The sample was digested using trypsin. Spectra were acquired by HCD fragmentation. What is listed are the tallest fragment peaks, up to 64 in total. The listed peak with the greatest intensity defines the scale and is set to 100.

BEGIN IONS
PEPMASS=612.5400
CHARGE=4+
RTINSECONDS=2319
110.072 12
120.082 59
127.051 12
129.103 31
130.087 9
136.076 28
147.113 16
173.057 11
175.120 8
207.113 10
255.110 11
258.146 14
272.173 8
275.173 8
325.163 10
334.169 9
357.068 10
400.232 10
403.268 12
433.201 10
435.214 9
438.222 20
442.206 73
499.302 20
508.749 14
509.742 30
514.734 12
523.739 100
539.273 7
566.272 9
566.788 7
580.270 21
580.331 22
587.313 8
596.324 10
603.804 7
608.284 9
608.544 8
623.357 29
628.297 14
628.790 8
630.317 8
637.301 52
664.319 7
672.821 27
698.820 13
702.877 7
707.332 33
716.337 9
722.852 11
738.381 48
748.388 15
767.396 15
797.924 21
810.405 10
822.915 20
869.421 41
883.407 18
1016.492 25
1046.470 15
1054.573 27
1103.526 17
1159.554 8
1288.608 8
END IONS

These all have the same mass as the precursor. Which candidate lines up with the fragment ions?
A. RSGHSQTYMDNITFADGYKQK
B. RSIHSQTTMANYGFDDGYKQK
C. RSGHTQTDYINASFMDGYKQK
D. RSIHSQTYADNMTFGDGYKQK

The answer is C. Matched fragment ions of the b and y series: 7 for A, 7 for B, 22 for C and 10 for D.

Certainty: good
Identified fragments:
mz,ion
523.739,b9(2+)
442.206,b8(2+)
120.082,imm(F)
637.301,b11(2+)
738.381,y6
869.421,y7
707.332,b13-18(2+)
129.103,y1-18
623.357,y5
136.076,imm(Y)
672.821,b12(2+)
1016.492,y8
438.222,b4
883.407,b8
1103.526,y9
147.113,y1
1046.470,b9
508.749,y8(2+)
628.297,b11-18(2+)
258.146,y2-17
514.734,b9-18(2+)
110.072,imm(H)
403.268,y3
173.057,internal DG
433.201,b8-18(2+)
325.163,b6-18(2+)
334.169,b6(2+)
130.087,y1-17
608.284,prec-17(4+)
716.337,b13(2+)
435.214,y7(2+)
275.173,y2
1159.554,b10
628.790,b11-17(2+)
1288.608,y11
539.273,b5